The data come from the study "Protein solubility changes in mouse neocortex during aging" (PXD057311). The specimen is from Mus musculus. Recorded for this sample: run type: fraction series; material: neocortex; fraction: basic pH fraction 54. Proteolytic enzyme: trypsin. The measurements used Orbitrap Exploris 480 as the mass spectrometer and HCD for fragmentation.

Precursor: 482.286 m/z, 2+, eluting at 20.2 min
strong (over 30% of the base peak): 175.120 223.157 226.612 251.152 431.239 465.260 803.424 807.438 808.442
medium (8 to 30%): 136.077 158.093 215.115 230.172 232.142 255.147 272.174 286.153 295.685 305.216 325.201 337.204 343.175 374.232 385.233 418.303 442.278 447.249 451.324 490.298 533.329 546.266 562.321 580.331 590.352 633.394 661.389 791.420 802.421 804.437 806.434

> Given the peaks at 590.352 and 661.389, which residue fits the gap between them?
The gap amounts to 71.037; the matching residue is alanine (A) at residue mass 71.037.

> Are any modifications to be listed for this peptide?
Yes; a TMTpro tag on the N-terminus.

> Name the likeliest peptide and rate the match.
  (tmtpro)-LDGAAGR - firm

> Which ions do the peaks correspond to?
158.093: y1-17, 175.120: y1, 215.115: y2-17, 232.142: y2, 286.153: y3-17, 305.216: tag ion, 418.303: b1, 431.239: y5, 533.329: b2, 546.266: y6, 590.352: b3, 633.394: a4, 661.389: b4

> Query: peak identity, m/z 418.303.
At m/z 418.303 the ion is b1, which denotes the first residue (L), charge 1+.

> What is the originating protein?
RNA N(6)-adenosine-methyltransferase METTL16 (Mettl16, Q9CQG2), residues 499 to 505.